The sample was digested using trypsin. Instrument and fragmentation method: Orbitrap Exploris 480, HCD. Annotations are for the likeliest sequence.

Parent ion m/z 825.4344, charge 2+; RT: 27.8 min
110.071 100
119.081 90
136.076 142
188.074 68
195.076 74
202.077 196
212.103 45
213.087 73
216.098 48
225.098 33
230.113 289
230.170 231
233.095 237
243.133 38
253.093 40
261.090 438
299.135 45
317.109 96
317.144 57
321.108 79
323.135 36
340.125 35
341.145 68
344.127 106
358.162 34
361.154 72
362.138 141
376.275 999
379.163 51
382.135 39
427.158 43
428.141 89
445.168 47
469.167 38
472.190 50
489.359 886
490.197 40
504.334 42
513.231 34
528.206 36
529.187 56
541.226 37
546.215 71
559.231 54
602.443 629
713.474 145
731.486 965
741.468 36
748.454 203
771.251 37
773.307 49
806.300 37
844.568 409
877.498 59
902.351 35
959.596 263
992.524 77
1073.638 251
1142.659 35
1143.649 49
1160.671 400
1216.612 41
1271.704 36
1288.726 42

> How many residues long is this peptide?
12 residues.

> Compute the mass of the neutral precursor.
The value is 1648.854 Da, the product of (m/z − 1.00728) and 2.

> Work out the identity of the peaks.
y1	376.275
y2	489.359
y3	602.443
y4	731.486
y5	844.568
y6	959.596
y7	1073.638
y8	1160.671
y9	1288.726
b2	261.090
b3	362.138
b4	490.197
b7	806.300
y4-H2O	713.474
y8-H2O	1142.659
y8-NH3	1143.649
y9-NH3	1271.704
b3-H2O	344.127
b4-H2O	472.190
b8-NH3	902.351
a2	233.095
TQ-H2O internal	212.103
QS internal	216.098
TQ internal	230.113
IE internal	243.133
TQS-H2O internal	299.135
SND internal	317.109
TQS internal	317.144
DIE internal	358.162
QSND internal	445.168
tag ion	230.170

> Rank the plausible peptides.
METQSNDIEIIK[TMT6plex]
Assignment confidence: near certain

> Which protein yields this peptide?
DinB family protein (EU348_09755, A0A411DM62, Chryseobacterium indologenes), residues 1 to 12.

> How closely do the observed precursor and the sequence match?
Using the theoretical m/z of 825.4345, one obtains an error of -0.1 ppm.